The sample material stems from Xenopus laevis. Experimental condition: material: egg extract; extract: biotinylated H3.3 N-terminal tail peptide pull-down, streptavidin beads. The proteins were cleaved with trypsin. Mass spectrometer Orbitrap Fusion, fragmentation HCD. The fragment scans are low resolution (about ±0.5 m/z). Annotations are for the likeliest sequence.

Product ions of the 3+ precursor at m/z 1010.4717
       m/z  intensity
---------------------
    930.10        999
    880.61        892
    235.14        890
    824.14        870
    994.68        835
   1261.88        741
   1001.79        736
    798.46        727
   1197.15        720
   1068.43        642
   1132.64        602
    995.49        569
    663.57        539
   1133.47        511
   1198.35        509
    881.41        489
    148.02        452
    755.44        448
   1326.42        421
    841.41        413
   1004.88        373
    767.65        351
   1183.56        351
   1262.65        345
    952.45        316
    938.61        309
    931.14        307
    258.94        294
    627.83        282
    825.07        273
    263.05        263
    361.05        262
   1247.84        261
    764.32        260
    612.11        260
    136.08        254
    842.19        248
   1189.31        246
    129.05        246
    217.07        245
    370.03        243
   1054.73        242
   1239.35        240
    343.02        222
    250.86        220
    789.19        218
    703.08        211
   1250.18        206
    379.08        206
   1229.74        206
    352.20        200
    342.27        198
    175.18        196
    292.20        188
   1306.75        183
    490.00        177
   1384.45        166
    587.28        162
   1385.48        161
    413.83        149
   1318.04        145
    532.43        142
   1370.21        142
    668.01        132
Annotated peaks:
930.10	b16(2+)
880.61	b15(2+)
235.14	y2
824.14	b14(2+)
994.68	b17(2+)
1261.88	b21(2+)
798.46	b20(3+)
1197.15	b20(2+)
1068.43	b18(2+)
1132.64	b19(2+)
663.57	b11(2+) or b17(3+)
148.02	y1
755.44	b19(3+)
1326.42	b22(2+)
1004.88	prec-H2O(3+)
767.65	b13(2+)
263.05	b2
361.05	y4-H2O
764.32	y20(3+)
136.08	Imm-Y
217.07	y2-H2O
379.08	y4
1229.74	y22-H2O(2+)
342.27	b5(2+)
292.20	y3
1384.45	y24(2+)
Candidates: {"VYYKEGDQVSRHAILVEFEEEESGSE": "firm, 99%"}
Modifications: none; Formula: C132H197N33O49; Theoretical neutral mass: 3028.3938 Da; Error: -0.2 ppm; Share of listed intensity explained: 55%; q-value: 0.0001; Neutral mass: 3028.393 Da; Residues whose order the peaks leave open: V1-Y2, Y3-E5, D7-A13